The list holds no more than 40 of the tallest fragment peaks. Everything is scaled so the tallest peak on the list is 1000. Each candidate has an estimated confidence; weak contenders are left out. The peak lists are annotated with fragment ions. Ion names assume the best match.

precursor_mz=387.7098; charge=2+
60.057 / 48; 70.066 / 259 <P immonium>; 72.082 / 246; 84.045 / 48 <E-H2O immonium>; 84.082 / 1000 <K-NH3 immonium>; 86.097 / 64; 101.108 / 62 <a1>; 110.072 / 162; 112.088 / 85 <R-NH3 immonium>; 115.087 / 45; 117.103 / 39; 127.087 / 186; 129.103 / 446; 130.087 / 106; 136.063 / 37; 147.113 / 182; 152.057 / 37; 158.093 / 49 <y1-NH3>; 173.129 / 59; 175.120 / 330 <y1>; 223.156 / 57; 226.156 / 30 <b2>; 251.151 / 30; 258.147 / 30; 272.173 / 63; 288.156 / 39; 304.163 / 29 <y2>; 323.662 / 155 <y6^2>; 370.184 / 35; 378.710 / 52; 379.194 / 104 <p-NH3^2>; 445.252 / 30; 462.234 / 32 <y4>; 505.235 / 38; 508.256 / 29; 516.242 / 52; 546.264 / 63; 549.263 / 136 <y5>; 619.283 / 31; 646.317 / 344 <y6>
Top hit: KPSASER
Match probability: 0.98
PTMs: none
Elemental formula: C31H55N11O12
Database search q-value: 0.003
From protein: Pericentriolar material 1 protein (PCM1, Q15154)
Residues: 382-388
Taxon: Homo sapiens

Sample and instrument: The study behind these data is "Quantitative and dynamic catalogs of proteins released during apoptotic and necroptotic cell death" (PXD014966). Sample: Homo sapiens. Sample details: time: 3 h; method: label-free. For digestion, trypsin was used. Fragmentation mode: HCD.